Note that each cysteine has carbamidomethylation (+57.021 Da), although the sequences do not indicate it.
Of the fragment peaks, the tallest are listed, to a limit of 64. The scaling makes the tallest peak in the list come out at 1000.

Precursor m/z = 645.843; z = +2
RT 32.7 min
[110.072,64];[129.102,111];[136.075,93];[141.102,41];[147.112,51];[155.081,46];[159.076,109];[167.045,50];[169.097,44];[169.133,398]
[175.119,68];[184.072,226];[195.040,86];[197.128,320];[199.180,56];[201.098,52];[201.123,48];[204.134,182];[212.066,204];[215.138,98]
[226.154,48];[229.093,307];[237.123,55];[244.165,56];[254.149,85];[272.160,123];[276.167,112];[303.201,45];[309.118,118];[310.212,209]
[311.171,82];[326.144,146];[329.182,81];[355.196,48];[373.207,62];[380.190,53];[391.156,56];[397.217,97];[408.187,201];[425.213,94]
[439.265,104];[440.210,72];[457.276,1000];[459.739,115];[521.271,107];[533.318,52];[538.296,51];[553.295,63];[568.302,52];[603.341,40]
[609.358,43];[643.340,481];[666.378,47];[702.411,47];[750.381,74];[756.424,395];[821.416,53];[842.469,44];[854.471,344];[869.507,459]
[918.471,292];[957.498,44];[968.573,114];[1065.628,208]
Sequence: SALTPASEVM(ox)LR
Probability: 0.90
PTMs: oxidation on M10 | Elemental formula: C54H95N15O19S | Bonds covered: 6 of 11 | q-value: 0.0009 | Measured neutral mass: 1289.671 Da
Labelled peaks:
* 159.076 = b2
* 175.119 = y1
* 244.165 = a3
* 254.149 = b3-H2O
* 272.160 = b3
* 355.196 = b4-H2O
* 373.207 = b4
* 459.739 = y8++
* 750.381 = y6
* 821.416 = y7
* 854.471 = y8-CH4SO
* 918.471 = y8

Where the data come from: Proteins were proteolysed with trypsin. Acquired on Q Exactive with HCD.